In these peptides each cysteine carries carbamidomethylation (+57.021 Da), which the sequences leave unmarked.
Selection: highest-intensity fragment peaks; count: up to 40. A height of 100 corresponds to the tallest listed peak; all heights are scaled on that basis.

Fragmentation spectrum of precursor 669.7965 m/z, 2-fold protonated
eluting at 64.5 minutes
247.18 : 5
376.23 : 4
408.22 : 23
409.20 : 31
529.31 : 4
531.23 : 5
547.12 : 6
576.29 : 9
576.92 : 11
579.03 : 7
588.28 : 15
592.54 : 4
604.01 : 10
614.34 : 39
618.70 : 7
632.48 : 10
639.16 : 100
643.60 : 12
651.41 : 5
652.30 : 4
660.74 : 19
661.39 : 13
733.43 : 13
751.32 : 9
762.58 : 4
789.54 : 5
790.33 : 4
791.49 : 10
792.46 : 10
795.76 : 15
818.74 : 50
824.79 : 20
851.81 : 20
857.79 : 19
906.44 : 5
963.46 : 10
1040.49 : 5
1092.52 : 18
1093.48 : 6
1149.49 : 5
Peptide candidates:
* GGGGFGGGGFGGGGIGGGG (confidence 0.90)
Theoretical neutral mass: 1337.5749 Da
Precursor error: +2.7 ppm
Matched intensity: 23%
Bonds covered: 7 of 18
Fragment annotation: y4 at 247.18 | b5 at 376.23 | b8-H2O at 529.31 | y8 at 531.23 | b8 at 547.12 | a9 at 576.29 | y9 at 588.28 | parent-H2O(2+) at 660.74 | b10-H2O at 733.43 | b10 at 751.32 | y13 at 906.44 | y14 at 963.46 | b15 at 1092.52 | b15 iso1 at 1093.48 | b16 at 1149.49

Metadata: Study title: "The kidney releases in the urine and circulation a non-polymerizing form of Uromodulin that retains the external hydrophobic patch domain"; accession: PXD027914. Sample from Homo sapiens. Sample conditions: method: Orbitrap Fusion Lumos, chymotrypsin digest, CID. Digestion: chymotrypsin. The technique used to fragment the peptides was CID. Fragment masses are of low resolution, good to about 0.5 m/z.